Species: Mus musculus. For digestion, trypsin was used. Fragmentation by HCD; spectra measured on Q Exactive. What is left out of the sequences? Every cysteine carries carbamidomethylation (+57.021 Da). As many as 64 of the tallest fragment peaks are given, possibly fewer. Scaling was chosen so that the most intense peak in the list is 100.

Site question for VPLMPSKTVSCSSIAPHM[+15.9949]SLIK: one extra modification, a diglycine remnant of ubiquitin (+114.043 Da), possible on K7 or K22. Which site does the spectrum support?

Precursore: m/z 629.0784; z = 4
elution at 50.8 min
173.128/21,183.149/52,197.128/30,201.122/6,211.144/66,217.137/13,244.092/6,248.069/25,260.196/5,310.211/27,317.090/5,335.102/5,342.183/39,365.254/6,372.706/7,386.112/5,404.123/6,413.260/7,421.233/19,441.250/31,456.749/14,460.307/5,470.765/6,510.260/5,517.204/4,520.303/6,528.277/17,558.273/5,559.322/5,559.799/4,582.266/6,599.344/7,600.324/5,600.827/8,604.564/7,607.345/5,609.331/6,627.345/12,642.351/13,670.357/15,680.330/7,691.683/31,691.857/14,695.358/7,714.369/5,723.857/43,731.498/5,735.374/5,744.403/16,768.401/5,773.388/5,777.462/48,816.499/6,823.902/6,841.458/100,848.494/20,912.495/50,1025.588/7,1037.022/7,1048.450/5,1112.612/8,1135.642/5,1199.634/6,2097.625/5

Site = K7; peptide = VPLMPSK[+114.0429]TVSCSSIAPHM[+15.9949]SLIK. y13++ at 723.857, y7 at 841.458 and y8 at 912.495 can be explained by K7 but not by K22.

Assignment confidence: secure
Explained peaks:
- 173.128: internal-TV-CO
- 183.149: internal-PL-CO
- 197.128: b2
- 201.122: internal-TV
- 211.144: internal-PL
- 248.069: internal-SC
- 260.196: y2
- 310.211: b3
- 317.090: internal-SCS-H2O
- 335.102: internal-SCS
- 342.183: internal-PLM
- 372.706: y6++
- 421.233: y7++
- 441.250: b4
- 456.749: y8++
- 460.307: y4
- 528.277: internal-PSK[+114.0429]T
- 582.266: internal-PHM[+15.9949]SL
- 600.324: y11++
- 607.345: y5
- 627.345: internal-PSK[+114.0429]TV
- 680.330: y12++
- 691.683: y18+++
- 691.857: y13-CH4SO++
- 723.857: y13++
- 744.403: y6
- 768.401: internal-PLMPSK[+114.0429]
- 773.388: y14++
- 777.462: y7-CH4SO
- 823.902: y15++
- 841.458: y7
- 848.494: y8-CH4SO
- 912.495: y8
- 1025.588: y9
- 1037.022: y18++
- 1112.612: y10
- 1135.642: y11-CH4SO
- 1199.634: y11